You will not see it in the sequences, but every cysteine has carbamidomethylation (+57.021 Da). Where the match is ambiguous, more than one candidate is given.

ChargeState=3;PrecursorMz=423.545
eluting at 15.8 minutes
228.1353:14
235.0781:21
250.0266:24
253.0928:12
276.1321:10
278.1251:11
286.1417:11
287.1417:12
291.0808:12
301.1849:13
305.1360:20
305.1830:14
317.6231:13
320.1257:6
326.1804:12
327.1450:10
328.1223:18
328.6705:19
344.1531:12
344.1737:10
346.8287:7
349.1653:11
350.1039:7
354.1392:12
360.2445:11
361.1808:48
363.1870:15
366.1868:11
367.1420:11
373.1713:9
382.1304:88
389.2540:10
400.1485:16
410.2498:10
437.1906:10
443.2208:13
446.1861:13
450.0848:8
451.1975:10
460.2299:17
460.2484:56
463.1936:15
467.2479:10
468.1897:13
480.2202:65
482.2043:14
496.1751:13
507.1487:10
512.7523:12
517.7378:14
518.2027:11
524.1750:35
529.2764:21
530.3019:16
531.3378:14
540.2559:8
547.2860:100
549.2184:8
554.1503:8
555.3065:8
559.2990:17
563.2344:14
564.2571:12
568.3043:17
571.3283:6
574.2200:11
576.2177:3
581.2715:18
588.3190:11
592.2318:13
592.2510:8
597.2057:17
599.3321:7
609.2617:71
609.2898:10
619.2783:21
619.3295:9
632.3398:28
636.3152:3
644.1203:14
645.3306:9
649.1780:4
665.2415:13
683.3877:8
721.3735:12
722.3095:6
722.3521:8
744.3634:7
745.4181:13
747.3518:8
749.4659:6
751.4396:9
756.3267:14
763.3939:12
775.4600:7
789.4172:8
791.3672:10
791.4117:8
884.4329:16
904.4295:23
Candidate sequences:
1) LNHDEISVEGR - near certain
Molecular formula: C52H85N17O20 | Bond coverage: 7 of 10 | Measured neutral mass: 1267.613 Da
Fragment assignments:
* 228.1353 = b_2
* 286.1417 = int(VEG)
* 305.1360 = b_5^2+
* 344.1531 = y_3-NH3
* 361.1808 = y_3
* 373.1713 = int(SVEG)
* 443.2208 = y_4-NH3
* 460.2484 = y_4
* 463.1936 = b_4-NH3
* 480.2202 = b_4
* 529.2764 = y_5-H2O
* 547.2860 = y_5
* 581.2715 = a_5
* 592.2318 = b_5-NH3
* 609.2617 = b_5
* 722.3521 = b_6
* 789.4172 = y_7
* 791.3672 = b_7-H2O
* 904.4295 = y_8

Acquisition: The origin of the sample is Brucella abortus. Sample conditions: material: cell lysate; extract: Strep-tag affinity pull-down of MpcA (MagStrep XT beads). Proteins were subjected to digestion with trypsin. Instrument for these spectra: timsTOF Pro.